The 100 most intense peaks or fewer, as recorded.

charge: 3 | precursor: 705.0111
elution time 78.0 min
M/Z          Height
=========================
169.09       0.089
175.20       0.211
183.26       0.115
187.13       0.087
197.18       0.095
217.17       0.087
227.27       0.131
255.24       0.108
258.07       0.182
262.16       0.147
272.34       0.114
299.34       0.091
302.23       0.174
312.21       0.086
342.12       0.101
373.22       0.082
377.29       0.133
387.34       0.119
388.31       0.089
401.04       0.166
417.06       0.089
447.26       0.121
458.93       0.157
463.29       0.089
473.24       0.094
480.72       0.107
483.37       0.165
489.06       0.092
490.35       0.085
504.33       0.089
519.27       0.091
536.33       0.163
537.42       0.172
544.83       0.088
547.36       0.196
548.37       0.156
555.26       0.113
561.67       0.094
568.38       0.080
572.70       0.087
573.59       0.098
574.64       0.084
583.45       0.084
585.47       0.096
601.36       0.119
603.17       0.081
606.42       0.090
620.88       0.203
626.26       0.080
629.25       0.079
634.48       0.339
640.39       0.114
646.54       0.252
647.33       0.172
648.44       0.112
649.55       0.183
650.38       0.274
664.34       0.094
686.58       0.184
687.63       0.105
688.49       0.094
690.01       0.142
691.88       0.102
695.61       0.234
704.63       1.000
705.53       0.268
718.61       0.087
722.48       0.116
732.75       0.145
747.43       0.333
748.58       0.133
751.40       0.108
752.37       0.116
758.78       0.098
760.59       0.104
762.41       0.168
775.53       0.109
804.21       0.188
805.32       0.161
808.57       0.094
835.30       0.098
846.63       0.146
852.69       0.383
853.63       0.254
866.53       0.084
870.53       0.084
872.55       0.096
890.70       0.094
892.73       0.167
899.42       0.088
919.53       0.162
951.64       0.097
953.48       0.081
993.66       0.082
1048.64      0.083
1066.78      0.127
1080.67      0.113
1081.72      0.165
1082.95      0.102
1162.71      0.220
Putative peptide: RAQYDLGDQDVTTIGDFAK
Assignment confidence: almost certain
Monoisotopic mass: 2112.0124 Da
Intensity explained: 20%
Bonds covered: 10 of 18
Protein: Uncharacterized protein (DR_1483, Q9RUA8)
Organism: Deinococcus radiodurans
Measured neutral mass: 2112.011 Da
Order taken from the database: R1-D5, G7-D8, G15-D16, F17-K19
Annotated peaks:
852.69: y8
634.48: b5
747.43: b6
650.38: y6
853.63: y8 iso1
1162.71: b10
537.42: y5
919.53: b8
732.75: b13++
748.58: b6 iso1
1066.78: y10
183.26: y3++
751.40: y7
951.64: y9

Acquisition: Digestion protease: trypsin. Fragmentation: HCD. The fragment scans are low resolution (about ±0.5 m/z).